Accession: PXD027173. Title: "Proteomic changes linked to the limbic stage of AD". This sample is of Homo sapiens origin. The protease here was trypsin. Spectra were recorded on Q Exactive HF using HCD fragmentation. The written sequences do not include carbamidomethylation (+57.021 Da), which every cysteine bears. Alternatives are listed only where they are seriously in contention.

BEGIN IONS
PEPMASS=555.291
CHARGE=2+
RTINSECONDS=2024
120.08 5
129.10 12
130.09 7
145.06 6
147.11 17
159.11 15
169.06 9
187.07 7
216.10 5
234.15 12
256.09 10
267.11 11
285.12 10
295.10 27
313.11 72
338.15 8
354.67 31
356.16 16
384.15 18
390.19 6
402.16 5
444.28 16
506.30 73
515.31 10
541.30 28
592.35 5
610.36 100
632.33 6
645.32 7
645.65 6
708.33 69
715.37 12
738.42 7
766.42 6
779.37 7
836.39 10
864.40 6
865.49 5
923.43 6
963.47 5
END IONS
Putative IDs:
* RLT[Phospho]VNEAVK (confidence 0.90)
Modified residues: phosphorylation on T3; Bonds covered: 2 of 8; From protein: Plectin (PLEC, Q15149); Position in protein: 2884-2892; Taxon: Homo sapiens; Precursor neutral mass: 1108.567 Da; Order not shown by the fragments: R1-A7
Peak identities: 506.30 prec-H3PO4²⁺; 147.11 y1; 129.10 y1-H2O; 130.09 y1-NH3; 864.40 b7; 766.42 b7-H3PO4; 865.49 b8-H3PO4; 963.47 b8